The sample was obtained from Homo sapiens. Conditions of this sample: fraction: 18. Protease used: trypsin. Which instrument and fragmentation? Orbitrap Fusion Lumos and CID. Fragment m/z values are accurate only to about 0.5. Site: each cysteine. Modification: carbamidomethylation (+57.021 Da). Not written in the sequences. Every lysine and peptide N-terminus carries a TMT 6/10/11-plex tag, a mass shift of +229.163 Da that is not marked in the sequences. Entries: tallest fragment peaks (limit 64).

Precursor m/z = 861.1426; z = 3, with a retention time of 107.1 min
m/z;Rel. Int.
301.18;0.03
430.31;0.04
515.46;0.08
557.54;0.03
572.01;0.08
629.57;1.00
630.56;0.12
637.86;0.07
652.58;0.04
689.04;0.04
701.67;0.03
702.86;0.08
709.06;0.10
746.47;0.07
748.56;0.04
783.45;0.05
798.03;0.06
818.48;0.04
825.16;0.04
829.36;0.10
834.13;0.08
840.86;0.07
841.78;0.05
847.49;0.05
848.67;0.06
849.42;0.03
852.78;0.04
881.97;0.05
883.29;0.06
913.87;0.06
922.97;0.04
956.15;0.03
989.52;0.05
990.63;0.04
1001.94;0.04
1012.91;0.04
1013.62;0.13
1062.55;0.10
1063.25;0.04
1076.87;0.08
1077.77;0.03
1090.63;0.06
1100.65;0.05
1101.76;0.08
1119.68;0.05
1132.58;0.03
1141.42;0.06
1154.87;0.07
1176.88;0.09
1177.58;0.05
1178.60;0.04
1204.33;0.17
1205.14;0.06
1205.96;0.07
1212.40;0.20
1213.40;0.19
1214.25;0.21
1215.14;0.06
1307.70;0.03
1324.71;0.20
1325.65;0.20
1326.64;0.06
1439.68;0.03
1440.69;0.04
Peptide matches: {"AENQKLDFSTGNFNVLAVR": "near certain, 99%"}
PTMs: only the fixed ones
Elemental formula: C109[13C]8H187N29[15N]2O34
Theoretical neutral mass: 2580.4066 Da
Matched intensity: 45%
Backbone bonds with an ion: 13 of 18
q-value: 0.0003
From protein: Translocating chain-associated membrane protein 1 (TRAM1, Q15629)
Protein positions: 279-297
Organism: Homo sapiens
Residues whose order the peaks leave open: N3-K5, G11-N12, F13-N14, L16-A17
Annotation: 557.54 [y5], 818.48 [y7], 989.52 [y9], 1090.63 [y10], 1177.58 [y11], 1324.71 [y12], 1439.68 [y13], 1076.87 [y17 2+], 301.18 [b1], 430.31 [b2], 515.46 [b5 2+], 572.01 [b6 2+], 629.57 [b7 2+], 746.47 [b9 2+], 1062.55 [b15 2+], 1154.87 [b17 2+], 1204.33 [b18 2+], 1178.60 [y11 isotope], 1325.65 [y12 isotope]